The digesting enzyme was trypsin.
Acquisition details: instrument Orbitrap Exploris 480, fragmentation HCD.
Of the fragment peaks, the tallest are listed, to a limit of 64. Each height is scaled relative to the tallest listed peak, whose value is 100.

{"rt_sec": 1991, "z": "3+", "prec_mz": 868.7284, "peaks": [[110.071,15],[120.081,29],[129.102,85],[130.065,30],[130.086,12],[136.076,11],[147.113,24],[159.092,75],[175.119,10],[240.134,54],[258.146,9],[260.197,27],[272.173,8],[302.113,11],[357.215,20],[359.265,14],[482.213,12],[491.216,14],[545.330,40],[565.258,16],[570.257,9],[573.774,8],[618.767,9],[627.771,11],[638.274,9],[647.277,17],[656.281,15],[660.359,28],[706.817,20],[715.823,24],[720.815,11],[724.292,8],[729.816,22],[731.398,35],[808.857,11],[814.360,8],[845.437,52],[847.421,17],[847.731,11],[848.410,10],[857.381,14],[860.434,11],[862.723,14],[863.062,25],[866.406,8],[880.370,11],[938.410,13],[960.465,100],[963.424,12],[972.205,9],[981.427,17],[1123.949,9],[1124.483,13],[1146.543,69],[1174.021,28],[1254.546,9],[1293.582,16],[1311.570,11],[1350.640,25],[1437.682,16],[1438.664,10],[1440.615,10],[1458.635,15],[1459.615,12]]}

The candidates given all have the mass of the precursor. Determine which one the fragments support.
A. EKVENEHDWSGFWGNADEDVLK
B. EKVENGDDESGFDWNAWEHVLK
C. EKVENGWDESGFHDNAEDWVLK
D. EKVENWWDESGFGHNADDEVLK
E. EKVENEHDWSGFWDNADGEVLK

Candidate E, EKVENEHDWSGFWDNADGEVLK.

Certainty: confident
What each peak is:
- 110.071: imm H
- 120.081: imm F
- 129.102: y1-H2O
- 130.086: y1-NH3
- 147.113: y1
- 159.092: imm W
- 240.134: b2-H2O
- 258.146: b2
- 260.197: y2
- 302.113: int DW
- 357.215: b3
- 359.265: y3
- 482.213: b8-H2O++
- 491.216: b8++
- 545.330: y5
- 565.258: y10-NH3++
- 573.774: y10++
- 618.767: b10-H2O++
- 627.771: b10++
- 647.277: b11-H2O++
- 656.281: b11++
- 660.359: y6
- 720.815: b12-H2O++
- 729.816: b12++
- 731.398: y7
- 814.360: b13-NH3++
- 845.437: y8
- 862.723: prec-H2O+++
- 863.062: prec-NH3+++
- 866.406: b7
- 880.370: b14++
- 938.410: y16++
- 960.465: y9
- 963.424: b8-H2O
- 981.427: b8
- 1124.483: y19++
- 1146.543: y10
- 1174.021: y20++
- 1254.546: b10
- 1311.570: b11
- 1350.640: y12
- 1437.682: y13
- 1440.615: b12-H2O
- 1458.635: b12